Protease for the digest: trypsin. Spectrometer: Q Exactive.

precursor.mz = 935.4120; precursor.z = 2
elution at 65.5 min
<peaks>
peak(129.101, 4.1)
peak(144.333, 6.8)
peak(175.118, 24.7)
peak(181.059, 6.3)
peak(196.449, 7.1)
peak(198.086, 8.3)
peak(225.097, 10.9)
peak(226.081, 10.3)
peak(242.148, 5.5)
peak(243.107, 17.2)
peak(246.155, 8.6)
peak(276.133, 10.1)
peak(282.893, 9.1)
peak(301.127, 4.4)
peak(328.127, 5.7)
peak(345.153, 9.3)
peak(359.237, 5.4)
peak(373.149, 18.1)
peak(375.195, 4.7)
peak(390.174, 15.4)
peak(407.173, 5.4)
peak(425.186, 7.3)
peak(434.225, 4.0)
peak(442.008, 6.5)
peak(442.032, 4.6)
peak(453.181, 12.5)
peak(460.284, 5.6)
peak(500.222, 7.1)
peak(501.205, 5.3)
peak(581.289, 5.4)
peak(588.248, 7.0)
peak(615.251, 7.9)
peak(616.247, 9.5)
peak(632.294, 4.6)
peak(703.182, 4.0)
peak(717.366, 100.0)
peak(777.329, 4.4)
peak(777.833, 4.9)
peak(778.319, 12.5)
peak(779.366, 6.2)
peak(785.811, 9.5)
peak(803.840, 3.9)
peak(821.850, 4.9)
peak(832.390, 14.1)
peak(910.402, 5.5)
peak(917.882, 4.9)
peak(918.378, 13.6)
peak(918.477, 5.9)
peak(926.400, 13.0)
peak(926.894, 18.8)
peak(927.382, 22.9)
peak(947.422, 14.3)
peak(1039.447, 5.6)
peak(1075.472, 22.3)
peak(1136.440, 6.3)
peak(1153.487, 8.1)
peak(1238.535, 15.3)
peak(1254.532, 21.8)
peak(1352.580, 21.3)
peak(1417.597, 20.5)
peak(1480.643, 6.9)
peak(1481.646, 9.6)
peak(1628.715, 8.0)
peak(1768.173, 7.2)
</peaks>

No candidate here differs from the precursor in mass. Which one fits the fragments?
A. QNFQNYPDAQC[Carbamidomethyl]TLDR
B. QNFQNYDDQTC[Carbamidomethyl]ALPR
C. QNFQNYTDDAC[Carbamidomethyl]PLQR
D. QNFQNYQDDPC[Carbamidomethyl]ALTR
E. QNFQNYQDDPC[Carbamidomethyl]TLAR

The answer is E, QNFQNYQDDPC[Carbamidomethyl]TLAR. Number of matched b and y ions: 7 for A, 8 for B, 7 for C, 11 for D and 13 for E.

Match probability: 99%
Peak labels:
- 175.12: y1
- 246.16: y2
- 359.24: y3
- 460.28: y4
- 717.37: y6
- 832.39: y7
- 947.42: y8
- 1075.47: y9
- 1238.54: y10
- 1352.58: y11
- 1480.64: y12
- 243.11: b2
- 390.17: b3
- 225.10: b2-H2O
- 226.08: b2-NH3
- 373.15: b3-NH3
- 500.22: b4-H2O
- 501.21: b4-NH3
- 615.25: b5-NH3
- 777.33: b6-H2O
- 926.40: prec-H2O^2+
- 926.89: prec-NH3^2+
- 276.13: internal FQ
- 1481.65: y12 M+1